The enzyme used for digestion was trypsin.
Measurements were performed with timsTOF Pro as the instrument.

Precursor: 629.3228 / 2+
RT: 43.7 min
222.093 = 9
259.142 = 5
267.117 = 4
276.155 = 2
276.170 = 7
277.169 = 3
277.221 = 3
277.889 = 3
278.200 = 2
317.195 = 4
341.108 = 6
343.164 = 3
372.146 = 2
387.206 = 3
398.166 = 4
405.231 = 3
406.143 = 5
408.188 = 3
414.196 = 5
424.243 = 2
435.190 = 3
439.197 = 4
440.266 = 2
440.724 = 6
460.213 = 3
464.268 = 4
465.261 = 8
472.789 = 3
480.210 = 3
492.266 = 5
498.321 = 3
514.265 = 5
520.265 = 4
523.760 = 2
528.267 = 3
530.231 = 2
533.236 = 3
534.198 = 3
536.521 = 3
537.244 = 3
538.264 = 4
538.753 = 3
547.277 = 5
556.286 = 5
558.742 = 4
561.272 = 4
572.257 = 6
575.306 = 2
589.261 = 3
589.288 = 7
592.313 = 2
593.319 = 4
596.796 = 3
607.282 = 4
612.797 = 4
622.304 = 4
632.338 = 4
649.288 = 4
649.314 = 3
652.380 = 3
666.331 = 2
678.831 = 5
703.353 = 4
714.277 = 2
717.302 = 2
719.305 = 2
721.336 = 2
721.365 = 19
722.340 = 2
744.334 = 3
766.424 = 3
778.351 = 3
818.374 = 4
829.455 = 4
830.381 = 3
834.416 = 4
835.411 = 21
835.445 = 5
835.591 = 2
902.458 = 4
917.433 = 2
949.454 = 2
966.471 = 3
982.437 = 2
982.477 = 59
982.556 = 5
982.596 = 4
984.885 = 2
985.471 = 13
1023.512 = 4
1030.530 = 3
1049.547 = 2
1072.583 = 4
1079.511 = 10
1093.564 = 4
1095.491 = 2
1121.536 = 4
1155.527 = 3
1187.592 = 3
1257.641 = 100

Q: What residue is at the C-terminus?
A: Arginine (R).

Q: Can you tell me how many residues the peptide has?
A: Length: 10 residues.

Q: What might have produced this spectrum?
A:
#1 FKFNEQFAAR (prob. 0.99)

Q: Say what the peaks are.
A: 317.195 -> y3, 464.268 -> y4, 592.313 -> y5, 721.365 -> y6, 835.411 -> y7, 982.477 -> y8, 276.170 -> b2, 666.331 -> b5, 703.353 -> y6-H2O, 818.374 -> y7-NH3, 1093.564 -> y9-NH3, 547.277 -> y9-NH3^2, 259.142 -> b2-NH3, 405.231 -> b3-H2O, 520.265 -> b4-NH3, 649.288 -> b5-NH3, 1257.641 -> precursor

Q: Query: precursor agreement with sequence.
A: The theoretical value, m/z 629.3224, yields a relative error of +0.7 ppm.

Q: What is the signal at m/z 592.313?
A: The peak at m/z 592.313 belongs to y5, i.e. the last 5 residues (QFAAR), charge 1+.

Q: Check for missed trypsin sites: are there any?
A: 1 left uncut: after K2.